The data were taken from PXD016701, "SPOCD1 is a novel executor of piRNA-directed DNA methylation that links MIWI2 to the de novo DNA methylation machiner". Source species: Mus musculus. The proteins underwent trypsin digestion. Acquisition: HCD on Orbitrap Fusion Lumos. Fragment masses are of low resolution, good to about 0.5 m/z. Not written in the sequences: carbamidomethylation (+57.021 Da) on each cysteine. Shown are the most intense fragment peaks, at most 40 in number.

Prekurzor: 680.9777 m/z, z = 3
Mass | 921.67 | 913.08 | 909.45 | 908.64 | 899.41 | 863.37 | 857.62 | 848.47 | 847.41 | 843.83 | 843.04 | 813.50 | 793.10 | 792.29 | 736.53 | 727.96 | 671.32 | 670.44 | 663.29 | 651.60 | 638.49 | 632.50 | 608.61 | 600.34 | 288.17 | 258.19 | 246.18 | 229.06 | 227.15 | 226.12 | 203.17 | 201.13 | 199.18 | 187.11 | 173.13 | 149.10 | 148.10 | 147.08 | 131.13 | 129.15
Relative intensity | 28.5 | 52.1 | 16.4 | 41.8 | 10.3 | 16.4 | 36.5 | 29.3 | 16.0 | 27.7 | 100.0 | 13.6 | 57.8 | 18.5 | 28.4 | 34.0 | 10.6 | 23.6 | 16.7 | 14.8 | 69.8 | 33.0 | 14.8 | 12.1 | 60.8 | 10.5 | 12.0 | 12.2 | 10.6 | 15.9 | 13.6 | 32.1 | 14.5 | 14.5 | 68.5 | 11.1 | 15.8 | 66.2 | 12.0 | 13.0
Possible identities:
1. AGPMTEDFVCCLEKDIR (good, 90%)
Modified residues: only the fixed ones
Calculated mass: 2039.9115 Da
Backbone bonds with an ion: 7 of 16
From protein: Potassium channel tetramerisation domain containing 14 (Kctd14, A0A0U1RNG7)
Species: Mus musculus
Order taken from the database: A1-G2, F8-D15, I16-R17
Peaks accounted for: 843.04 is y13++, 638.49 is y15+++, 288.17 is y2+, 908.64 is y14++, 727.96 is y11++, 670.44 is y10++, 792.29 is y12++, 226.12 is b3+, 129.15 is b2+, 899.41 is y14-H2O++